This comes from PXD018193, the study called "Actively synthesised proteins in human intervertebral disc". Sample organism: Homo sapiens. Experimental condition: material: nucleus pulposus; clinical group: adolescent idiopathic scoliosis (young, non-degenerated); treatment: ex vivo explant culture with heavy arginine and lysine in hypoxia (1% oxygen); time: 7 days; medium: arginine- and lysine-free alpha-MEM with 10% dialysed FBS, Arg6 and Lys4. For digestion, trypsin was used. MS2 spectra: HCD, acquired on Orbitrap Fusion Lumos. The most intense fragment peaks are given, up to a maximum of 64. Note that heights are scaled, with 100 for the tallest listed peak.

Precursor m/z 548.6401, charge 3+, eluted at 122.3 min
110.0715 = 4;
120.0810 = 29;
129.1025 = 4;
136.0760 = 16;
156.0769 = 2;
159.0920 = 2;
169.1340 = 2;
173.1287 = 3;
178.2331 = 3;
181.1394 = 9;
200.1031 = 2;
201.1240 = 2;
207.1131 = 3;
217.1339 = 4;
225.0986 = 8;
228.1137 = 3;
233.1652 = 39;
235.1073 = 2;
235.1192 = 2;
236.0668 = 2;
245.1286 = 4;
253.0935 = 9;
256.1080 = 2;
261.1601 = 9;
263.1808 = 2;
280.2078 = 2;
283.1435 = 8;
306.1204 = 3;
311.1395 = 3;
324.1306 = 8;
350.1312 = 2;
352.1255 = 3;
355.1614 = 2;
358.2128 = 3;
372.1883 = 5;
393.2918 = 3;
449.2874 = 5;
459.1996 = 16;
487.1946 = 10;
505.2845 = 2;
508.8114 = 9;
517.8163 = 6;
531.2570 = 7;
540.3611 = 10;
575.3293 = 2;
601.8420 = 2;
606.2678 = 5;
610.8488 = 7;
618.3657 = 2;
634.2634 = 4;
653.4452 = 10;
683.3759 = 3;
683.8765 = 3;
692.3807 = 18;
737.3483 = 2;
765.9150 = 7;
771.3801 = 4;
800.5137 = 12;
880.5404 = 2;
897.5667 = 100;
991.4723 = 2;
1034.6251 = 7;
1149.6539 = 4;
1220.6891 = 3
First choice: LFYADHPFIFLVR(+6) (99%)
Formula: C77[13C]6H116N18O17
Calculated mass: 1642.8967 Da
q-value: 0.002
Protein's organism: Homo sapiens
Observed mass: 1642.898 Da
Stretches of unproven order: none
Peaks accounted for: 181.1394 (y1); 280.2078 (y2); 393.2918 (y3); 540.3611 (y4); 653.4452 (y5); 800.5137 (y6); 897.5667 (y7); 449.2874 (y7 2+); 1034.6251 (y8); 517.8163 (y8 2+); 1149.6539 (y9); 575.3293 (y9 2+); 1220.6891 (y10); 610.8488 (y10 2+); 692.3807 (y11 2+); 765.9150 (y12 2+); 261.1601 (b2); 991.4723 (b8); 263.1808 (y2-NH3); 880.5404 (y7-NH3); 601.8420 (y10-H2O 2+); 683.3759 (y11-H2O 2+); 233.1652 (a2); 207.1131 (YA-CO internal); 217.1339 (PF-CO internal); 225.0986 (DH-CO internal); 235.1073 (YA internal); 235.1192 (HP internal); 245.1286 (PF internal); 253.0935 (DH internal); 283.1435 (FY-CO internal); 311.1395 (FY internal); 324.1306 (ADH internal); 358.2128 (PFI internal); 487.1946 (YADH internal); 505.2845 (PFIF internal); 618.3657 (PFIFL internal); 110.0715 (H immonium); 120.0810 (F immonium); 136.0760 (Y immonium); 683.8765 (y11-H2O 2+ isotope)